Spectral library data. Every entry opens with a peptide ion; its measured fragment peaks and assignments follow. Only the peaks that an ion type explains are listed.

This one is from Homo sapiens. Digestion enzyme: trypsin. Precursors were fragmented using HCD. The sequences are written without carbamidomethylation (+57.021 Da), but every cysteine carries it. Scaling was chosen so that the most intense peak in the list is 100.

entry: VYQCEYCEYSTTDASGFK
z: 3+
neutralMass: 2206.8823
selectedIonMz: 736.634
ions:
  235.144: 22  # a2
  263.140: 15  # b2
  290.081: 28  # int. CE
  292.131: 10  # int. YQ
  391.198: 14  # b3
  438.235: 12  # y4
  453.146: 18  # int. CEY
  509.270: 20  # y5
  624.302: 30  # y6
  680.265: 26  # b5
  725.349: 41  # y7
  826.397: 55  # y8
  843.332: 22  # b6
  913.426: 100  # y9
  1003.361: 12  # b7
  1076.497: 27  # y10
  1132.402: 26  # b8
  1205.525: 13  # y11
Estimated confidence: 99%

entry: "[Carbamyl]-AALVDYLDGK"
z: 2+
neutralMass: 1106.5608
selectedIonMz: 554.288
ions:
  129.103: 14  # y1-H2O
  130.087: 18  # y1-NH3
  136.076: 38  # immonium Y
  145.061: 10  # int. DG-CO
  147.113: 22  # y1
  157.134: 15  # int. AL-CO
  158.093: 15  # a2
  173.056: 24  # int. DG
  185.129: 14  # int. AL
  185.165: 18  # int. LV-CO
  186.087: 100  # b2
  204.134: 56  # y2
  213.160: 11  # int. LV
  215.104: 10  # int. VD
  251.102: 25  # int. DY-CO
  271.177: 23  # a3
  279.098: 28  # int. DY
  286.140: 12  # int. LDG
  299.172: 43  # b3
  301.152: 18  # y3-H2O
  319.161: 72  # y3
  328.188: 17  # int. LVD
  378.165: 24  # int. VDY
  392.183: 17  # int. DYL
  398.240: 13  # b4
  432.244: 37  # y4
  513.269: 12  # b5
  595.308: 46  # y5
  692.327: 10  # y6-H2O
  710.335: 88  # y6
  791.395: 11  # y7-H2O
  809.404: 68  # y7
  922.496: 17  # y8
  993.529: 11  # y9
Estimated confidence: 99%

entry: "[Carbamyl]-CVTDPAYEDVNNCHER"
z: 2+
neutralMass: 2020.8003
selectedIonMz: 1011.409
ions:
  133.043: 15  # immonium C(cam)
  141.102: 14  # int. PA-CO
  169.097: 15  # int. PA
  175.119: 10  # y1
  176.049: 34  # a1
  204.044: 98  # b1
  303.112: 31  # b2
  304.163: 6  # y2
  332.161: 8  # int. PAY
  386.149: 9  # b3-H2O
  404.159: 11  # b3
  408.140: 5  # int. YED
  441.219: 9  # y3
  461.204: 9  # int. PAYE
  576.232: 9  # int. PAYED
  601.251: 10  # y4
  668.275: 8  # y10^2
  715.291: 9  # y5
  752.318: 13  # y12^2
  812.315: 6  # y6-NH3
  829.339: 26  # y6
  928.407: 35  # y7
  1043.434: 35  # y8
  1172.477: 40  # y9
  1335.538: 28  # y10
  1406.578: 19  # y11
  1486.596: 12  # y12-NH3
  1503.628: 100  # y12
  1618.651: 14  # y13
  1719.704: 10  # y14
Estimated confidence: 99%